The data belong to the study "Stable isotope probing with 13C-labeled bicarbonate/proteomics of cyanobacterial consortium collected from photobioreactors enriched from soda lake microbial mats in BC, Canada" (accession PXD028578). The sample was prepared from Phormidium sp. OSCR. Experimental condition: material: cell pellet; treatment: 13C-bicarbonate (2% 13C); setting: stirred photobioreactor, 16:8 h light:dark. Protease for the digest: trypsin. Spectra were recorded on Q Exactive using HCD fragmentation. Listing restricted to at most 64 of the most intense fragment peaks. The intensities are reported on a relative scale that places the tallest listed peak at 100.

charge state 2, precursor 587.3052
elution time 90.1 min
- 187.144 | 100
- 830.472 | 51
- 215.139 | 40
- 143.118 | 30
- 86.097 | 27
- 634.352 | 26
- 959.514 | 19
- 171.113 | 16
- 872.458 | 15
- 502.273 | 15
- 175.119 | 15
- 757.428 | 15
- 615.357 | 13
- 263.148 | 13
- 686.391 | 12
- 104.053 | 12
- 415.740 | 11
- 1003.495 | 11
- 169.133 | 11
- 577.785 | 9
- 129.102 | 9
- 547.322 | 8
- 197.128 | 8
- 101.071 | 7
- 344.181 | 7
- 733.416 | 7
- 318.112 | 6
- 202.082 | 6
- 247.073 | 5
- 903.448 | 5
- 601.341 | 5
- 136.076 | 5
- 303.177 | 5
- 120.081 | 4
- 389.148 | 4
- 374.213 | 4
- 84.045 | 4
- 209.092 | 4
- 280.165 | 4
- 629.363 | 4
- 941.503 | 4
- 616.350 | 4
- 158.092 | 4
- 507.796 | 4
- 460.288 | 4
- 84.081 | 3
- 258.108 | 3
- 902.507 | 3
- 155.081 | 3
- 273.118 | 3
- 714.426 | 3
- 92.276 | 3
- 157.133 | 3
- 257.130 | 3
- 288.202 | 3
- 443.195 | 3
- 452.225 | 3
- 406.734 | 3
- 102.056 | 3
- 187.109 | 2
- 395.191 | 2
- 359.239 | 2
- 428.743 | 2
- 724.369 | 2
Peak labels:
175.119,y1 +R
303.177,y3 +GA
374.213,y4 +A
502.273,y5 +Q
615.357,y6 +I
686.391,y7 +A
757.428,y8 +A
872.458,y9 +D
1003.495,y10 +M
171.113,b2 +AV
158.092,y1-NH3
143.118,a2
258.108,int(DAA)
318.112,int(MDA)
389.148,int(MDAA)
84.045,Q-NH3 immonium
86.097,L/I immonium
101.071,Q immonium
104.053,M immonium
Plausible peptides:
1. AVMDAAIQAGAR | confident
Formula: C48H84N16O16S
Calculated mass: 1172.5972 Da
Explained intensity: 34%
Backbone bonds with an ion: 9 of 11
Observed mass: 1172.596 Da